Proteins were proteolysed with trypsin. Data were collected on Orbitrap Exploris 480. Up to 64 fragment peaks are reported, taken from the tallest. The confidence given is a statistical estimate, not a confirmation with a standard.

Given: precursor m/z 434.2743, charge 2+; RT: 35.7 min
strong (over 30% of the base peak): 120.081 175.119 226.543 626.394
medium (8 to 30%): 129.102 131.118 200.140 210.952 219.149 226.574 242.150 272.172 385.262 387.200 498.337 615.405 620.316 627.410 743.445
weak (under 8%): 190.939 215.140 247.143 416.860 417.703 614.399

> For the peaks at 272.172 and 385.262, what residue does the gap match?
The residue mass of leucine or isoleucine (L/I) is 113.084, which matches the gap of 113.090.

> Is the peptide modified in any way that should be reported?
No modifications to list.

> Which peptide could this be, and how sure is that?
LQQLIPR - firm

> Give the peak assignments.
175.119 y1 | 242.150 b2 | 272.172 y2 | 385.262 y3 | 498.337 y4 | 626.394 y5

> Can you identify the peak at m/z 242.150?
The ion b2 accounts for m/z 242.150: the first 2 residues (LQ), charge 1+.

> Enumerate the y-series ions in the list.
y1, y2, y3, y4 and y5.

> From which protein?
Argininosuccinate lyase (FOMPIDRAFT_1110671, S8ET75, Fomitopsis schrenkii), residues 189 to 195.